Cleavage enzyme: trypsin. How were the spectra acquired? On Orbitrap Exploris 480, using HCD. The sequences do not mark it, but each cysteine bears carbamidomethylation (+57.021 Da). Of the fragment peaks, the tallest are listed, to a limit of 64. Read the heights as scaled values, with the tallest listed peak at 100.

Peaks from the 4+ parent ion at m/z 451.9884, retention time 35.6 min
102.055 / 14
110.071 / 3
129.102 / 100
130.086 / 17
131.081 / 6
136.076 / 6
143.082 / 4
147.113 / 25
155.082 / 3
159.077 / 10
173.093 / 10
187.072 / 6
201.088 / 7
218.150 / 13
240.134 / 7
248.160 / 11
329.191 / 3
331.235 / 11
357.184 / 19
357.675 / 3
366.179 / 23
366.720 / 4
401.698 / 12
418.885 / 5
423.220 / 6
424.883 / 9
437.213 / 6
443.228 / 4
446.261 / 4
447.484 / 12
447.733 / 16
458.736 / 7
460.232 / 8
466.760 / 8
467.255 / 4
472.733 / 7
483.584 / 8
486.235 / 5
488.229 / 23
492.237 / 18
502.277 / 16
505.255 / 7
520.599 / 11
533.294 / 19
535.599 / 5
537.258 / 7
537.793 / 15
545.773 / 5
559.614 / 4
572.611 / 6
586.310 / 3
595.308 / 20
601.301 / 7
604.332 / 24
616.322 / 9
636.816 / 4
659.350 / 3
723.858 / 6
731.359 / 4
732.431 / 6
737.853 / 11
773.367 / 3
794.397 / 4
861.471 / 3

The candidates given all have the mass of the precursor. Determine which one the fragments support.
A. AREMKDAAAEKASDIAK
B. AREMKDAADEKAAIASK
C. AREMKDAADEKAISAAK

Answer A: AREMKDAAAEKASDIAK. Matched ions (b and y): 30 for A, 14 for B and 16 for C.

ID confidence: 99%
Fragment assignments: 147.113 is y1+, 218.150 is y2+, 331.235 is y3+, 446.261 is y4+, 533.294 is y5+, 604.332 is y6+, 732.431 is y7+, 366.720 is y7++, 861.471 is y8+, 466.760 is y9++, 502.277 is y10++, 537.793 is y11++, 595.308 is y12++, 659.350 is y13++, 483.584 is y14+++, 357.184 is b3+, 488.229 is b4+, 616.322 is b5+, 731.359 is b6+, 366.179 is b6++, 401.698 is b7++, 437.213 is b8++, 472.733 is b9++, 537.258 is b10++, 601.301 is b11++, 636.816 is b12++, 424.883 is b12+++, 737.853 is b14++, 492.237 is b14+++, 794.397 is b15++, 129.102 is y1-H2O+, 130.086 is y1-NH3+, 586.310 is y6-H2O+, 329.191 is a3+, 460.232 is a4+, 447.484 is parent-H2O++++, 447.733 is parent-NH3++++, 131.081 is int. AS-CO, 143.082 is int. AA, 159.077 is int. AS, 173.093 is int. AE-CO, 187.072 is int. DA, 201.088 is int. AE, 102.055 is Imm-E